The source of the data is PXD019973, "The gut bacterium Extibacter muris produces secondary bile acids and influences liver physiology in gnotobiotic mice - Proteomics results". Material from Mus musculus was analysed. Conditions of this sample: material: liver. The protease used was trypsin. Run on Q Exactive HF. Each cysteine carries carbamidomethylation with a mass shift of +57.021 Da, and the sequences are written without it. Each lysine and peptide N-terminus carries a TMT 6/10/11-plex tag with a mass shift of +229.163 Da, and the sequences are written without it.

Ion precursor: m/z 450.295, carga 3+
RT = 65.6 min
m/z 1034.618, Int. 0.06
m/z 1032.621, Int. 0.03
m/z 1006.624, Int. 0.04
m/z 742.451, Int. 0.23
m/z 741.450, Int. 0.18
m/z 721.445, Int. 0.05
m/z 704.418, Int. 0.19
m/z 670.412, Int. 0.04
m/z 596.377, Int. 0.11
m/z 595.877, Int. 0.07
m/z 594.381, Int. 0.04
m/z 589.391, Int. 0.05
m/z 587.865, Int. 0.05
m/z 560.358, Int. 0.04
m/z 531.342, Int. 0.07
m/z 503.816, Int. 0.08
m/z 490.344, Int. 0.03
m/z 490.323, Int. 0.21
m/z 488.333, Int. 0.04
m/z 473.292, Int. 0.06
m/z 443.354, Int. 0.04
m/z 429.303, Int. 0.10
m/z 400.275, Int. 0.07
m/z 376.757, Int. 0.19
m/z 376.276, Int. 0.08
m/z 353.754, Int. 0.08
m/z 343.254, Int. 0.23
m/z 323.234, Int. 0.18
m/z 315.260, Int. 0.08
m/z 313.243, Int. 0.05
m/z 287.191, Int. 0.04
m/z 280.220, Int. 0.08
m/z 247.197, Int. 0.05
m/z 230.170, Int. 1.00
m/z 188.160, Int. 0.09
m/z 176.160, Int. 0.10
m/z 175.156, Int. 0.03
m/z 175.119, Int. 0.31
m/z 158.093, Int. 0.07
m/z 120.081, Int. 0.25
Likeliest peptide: LFVDKIR [0.99]
Mods: only the fixed ones
Chemical formula: C58[13C]8H111N13[15N]2O14
Calculated mass: 1347.8644 Da
Bond coverage: 6 of 6
Measured neutral mass: 1347.863 Da
Matched peaks: 120.081 imm(F); 158.093 y1-NH3; 175.119 y1; 230.170 intact tag; 287.191 y5+++; 315.260 a1; 323.234 y3++; 343.254 b1; 490.323 b2; 503.816 y6++; 531.342 b5++; 589.391 b3; 704.418 b4; 1006.624 y6